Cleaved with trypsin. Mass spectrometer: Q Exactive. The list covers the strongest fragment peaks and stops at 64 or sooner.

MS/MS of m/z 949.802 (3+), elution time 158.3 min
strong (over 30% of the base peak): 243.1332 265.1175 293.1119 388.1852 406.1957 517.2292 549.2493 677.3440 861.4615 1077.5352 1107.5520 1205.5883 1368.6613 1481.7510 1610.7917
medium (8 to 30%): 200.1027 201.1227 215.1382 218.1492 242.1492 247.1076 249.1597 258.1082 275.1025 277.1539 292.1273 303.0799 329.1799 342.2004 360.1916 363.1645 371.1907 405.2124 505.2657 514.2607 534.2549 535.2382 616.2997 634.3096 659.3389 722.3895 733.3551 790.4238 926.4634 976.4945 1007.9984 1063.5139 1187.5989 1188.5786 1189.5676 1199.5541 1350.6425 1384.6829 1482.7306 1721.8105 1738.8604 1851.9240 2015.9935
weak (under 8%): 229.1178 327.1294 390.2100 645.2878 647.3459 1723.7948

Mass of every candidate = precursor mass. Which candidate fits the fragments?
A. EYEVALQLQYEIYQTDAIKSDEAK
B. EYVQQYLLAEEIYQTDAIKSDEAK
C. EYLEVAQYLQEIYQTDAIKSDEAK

C, that is, EYLEVAQYLQEIYQTDAIKSDEAK. Matched ions (b and y): 13 for A, 12 for B and 20 for C.

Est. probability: 0.99
What each peak is: 200.1027 -> AQ internal, 201.1227 -> y2-NH3, 215.1382 -> LE-CO internal, 218.1492 -> y2, 229.1178 -> EV internal, 242.1492 -> LQ internal, 243.1332 -> LE internal, 249.1597 -> YL-CO internal, 258.1082 -> QE internal, 265.1175 -> a2, 275.1025 -> b2-H2O, 277.1539 -> YL internal, 292.1273 -> QY internal, 293.1119 -> b2, 329.1799 -> y3-H2O, 342.2004 -> LEV internal, 363.1645 -> AQY internal, 371.1907 -> LQE internal, 388.1852 -> b3-H2O, 405.2124 -> QYL internal, 406.1957 -> b3, 505.2657 -> YLEV internal, 517.2292 -> b4-H2O, 534.2549 -> YLQE internal, 535.2382 -> b4, 549.2493 -> y5, 616.2997 -> b5-H2O, 634.3096 -> b5, 659.3389 -> y6-H2O, 677.3440 -> y6, 790.4238 -> y7, 861.4615 -> y8, 926.4634 -> y16++, 976.4945 -> y9, 1007.9984 -> y17++, 1063.5139 -> y18-NH3++, 1077.5352 -> y10, 1107.5520 -> y19++, 1187.5989 -> y11-H2O, 1188.5786 -> y11-NH3, 1205.5883 -> y11, 1350.6425 -> y12-H2O, 1368.6613 -> y12, 1481.7510 -> y13, 1610.7917 -> y14, 1721.8105 -> y15-NH3, 1738.8604 -> y15, 1851.9240 -> y16